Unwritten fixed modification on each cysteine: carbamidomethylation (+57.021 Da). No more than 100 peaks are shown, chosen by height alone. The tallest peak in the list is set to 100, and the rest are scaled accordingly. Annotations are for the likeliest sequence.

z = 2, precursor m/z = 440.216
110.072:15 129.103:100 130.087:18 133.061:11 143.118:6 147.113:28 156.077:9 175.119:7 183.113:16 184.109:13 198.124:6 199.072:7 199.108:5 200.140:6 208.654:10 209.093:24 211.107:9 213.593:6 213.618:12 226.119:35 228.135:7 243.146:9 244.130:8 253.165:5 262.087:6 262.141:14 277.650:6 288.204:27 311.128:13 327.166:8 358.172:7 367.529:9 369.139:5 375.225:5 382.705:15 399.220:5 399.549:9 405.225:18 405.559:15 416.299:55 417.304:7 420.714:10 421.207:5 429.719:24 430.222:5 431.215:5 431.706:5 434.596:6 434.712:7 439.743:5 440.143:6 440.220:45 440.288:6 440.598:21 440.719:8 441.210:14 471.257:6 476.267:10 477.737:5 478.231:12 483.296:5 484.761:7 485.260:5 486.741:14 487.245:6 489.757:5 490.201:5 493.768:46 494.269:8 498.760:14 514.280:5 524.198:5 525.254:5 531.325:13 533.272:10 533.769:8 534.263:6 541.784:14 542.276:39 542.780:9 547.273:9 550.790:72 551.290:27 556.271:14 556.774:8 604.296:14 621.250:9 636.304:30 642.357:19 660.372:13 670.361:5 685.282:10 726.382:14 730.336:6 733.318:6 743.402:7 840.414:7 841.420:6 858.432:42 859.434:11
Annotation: 147.113 -> y1, 262.141 -> y2, 375.225 -> y3, 636.304 -> y5, 382.705 -> y6(2+), 244.130 -> b2, 733.318 -> b6, 129.103 -> y1-H2O, 130.087 -> y1-NH3, 226.119 -> b2-H2O, 431.215 -> precursor-H2O(2+), 431.706 -> precursor-NH3(2+), 440.220 -> precursor(2+), 440.719 -> precursor(2+) iso1
Best hit: DKCTLDK
Confidence: almost certain, 99%
PTMs: only the fixed ones
Chemical formula: C35H62N10O14S
Intensity explained: 24%
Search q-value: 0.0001
Protein's organism: Danio rerio
Neutral mass: 878.417 Da

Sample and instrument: The sample originates from Danio rerio. Recorded for this sample: material: gastrointestinal tract. Protein cleavage by trypsin. Measured on Q Exactive HF (HCD).